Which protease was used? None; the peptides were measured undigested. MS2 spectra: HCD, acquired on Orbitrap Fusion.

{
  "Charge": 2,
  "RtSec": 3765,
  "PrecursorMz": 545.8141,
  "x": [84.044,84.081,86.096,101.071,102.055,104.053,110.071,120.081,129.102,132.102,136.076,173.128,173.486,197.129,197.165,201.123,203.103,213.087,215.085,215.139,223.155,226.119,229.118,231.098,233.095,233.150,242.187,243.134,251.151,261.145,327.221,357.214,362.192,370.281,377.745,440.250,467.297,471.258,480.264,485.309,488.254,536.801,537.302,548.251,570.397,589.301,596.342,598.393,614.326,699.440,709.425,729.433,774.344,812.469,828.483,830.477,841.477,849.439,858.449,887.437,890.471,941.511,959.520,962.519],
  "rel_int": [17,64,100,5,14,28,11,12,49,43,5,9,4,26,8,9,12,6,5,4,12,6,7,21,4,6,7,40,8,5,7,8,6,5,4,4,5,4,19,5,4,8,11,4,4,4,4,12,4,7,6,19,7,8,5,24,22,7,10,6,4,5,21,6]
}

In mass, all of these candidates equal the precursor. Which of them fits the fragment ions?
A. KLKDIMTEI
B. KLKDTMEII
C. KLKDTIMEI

A, KLKDIMTEI.

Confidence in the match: 99%
Assigned peaks: 84.044 E-H2O immonium, 84.081 K-NH3 immonium, 86.096 L/I immonium, 102.055 E immonium, 104.053 M immonium, 132.102 y1, 201.123 internal-DI-CO, 203.103 internal-TE-CO, 213.087 internal-TE-H2O, 215.085 internal-MT-H2O, 229.118 internal-DI, 231.098 internal-TE, 233.095 internal-MT, 242.187 b2, 243.134 y2-H2O, 261.145 y2, 357.214 internal-LKD, 362.192 y3, 370.281 b3, 467.297 b4-H2O, 471.258 b8-H2O++, 480.264 b8++, 485.309 b4, 488.254 internal-KDIM, 537.302 p-NH3++, 570.397 a5, 598.393 b5, 729.433 b6, 812.469 b7-H2O, 830.477 b7, 849.439 y7, 941.511 b8-H2O, 959.520 b8, 962.519 y8